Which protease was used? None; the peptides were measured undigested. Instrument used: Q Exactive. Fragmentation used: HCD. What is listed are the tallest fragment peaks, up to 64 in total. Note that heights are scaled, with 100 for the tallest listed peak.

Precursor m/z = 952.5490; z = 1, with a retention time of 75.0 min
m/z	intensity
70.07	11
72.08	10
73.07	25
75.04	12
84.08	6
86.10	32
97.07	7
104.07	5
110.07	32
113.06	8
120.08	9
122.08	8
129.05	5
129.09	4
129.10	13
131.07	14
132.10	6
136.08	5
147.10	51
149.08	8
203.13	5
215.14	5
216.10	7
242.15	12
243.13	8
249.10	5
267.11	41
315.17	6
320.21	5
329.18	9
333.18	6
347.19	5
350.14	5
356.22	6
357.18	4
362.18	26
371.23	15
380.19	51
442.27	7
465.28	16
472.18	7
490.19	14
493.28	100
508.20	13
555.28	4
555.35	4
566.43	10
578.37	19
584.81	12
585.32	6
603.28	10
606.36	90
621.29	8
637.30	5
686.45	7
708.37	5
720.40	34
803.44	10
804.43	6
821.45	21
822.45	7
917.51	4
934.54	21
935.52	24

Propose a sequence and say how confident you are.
{"HELLINTL": 0.99}

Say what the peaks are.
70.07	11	n/a
72.08	10	n/a
73.07	25	n/a
75.04	12	n/a
84.08	6	n/a
86.10	32	L/I immonium
97.07	7	n/a
104.07	5	n/a
110.07	32	H immonium
113.06	8	n/a
120.08	9	n/a
122.08	8	n/a
129.05	5	n/a
129.09	4	n/a
129.10	13	n/a
131.07	14	n/a
132.10	6	y1
136.08	5	n/a
147.10	51	n/a
149.08	8	n/a
203.13	5	n/a
215.14	5	y2-H2O
216.10	7	int. NT
242.15	12	n/a
243.13	8	int. EL
249.10	5	n/a
267.11	41	b2
315.17	6	n/a
320.21	5	n/a
329.18	9	y3-H2O
333.18	6	n/a
347.19	5	y3
350.14	5	n/a
356.22	6	int. ELL
357.18	4	n/a
362.18	26	n/a
371.23	15	n/a
380.19	51	b3
442.27	7	y4-H2O
465.28	16	a4
472.18	7	n/a
490.19	14	n/a
493.28	100	b4
508.20	13	n/a
555.28	4	n/a
555.35	4	y5-H2O
566.43	10	n/a
578.37	19	a5
584.81	12	n/a
585.32	6	n/a
603.28	10	n/a
606.36	90	b5
621.29	8	n/a
637.30	5	n/a
686.45	7	y6
708.37	5	n/a
720.40	34	b6
803.44	10	b7-H2O
804.43	6	n/a
821.45	21	b7
822.45	7	n/a
917.51	4	n/a
934.54	21	prec-H2O
935.52	24	prec-NH3

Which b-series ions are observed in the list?
b2, b3, b4, b5, b6 and b7.